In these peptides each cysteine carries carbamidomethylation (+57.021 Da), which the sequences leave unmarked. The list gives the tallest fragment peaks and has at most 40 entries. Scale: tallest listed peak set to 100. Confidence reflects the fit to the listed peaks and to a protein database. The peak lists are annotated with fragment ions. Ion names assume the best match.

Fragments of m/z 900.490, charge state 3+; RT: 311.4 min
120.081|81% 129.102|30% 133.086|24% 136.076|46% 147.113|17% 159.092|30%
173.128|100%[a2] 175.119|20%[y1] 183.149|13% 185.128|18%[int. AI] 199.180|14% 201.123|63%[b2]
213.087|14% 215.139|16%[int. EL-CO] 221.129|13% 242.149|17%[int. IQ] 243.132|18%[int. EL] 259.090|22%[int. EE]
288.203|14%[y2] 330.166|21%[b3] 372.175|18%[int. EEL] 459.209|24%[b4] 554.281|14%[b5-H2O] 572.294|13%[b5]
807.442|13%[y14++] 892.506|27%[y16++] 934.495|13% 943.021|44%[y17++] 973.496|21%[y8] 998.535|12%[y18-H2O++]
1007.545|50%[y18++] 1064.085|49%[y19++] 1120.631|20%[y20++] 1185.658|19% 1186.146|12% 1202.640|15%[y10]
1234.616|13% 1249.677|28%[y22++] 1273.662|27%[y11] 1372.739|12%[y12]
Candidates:
* TVEELLETGLIQVATKEEELNAIR picked at isotope +1, 90%
Chemical formula: C117H200N30O42 | Theoretical neutral mass: 2697.4436 Da | Intensity explained: 67% | Bond coverage: 14 of 23 | Neutral mass: 2698.448 Da (M+1 peak)

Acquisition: Species of origin: Homo sapiens. Recorded for this sample: material: cells. The protease used was trypsin. Fragmented using HCD.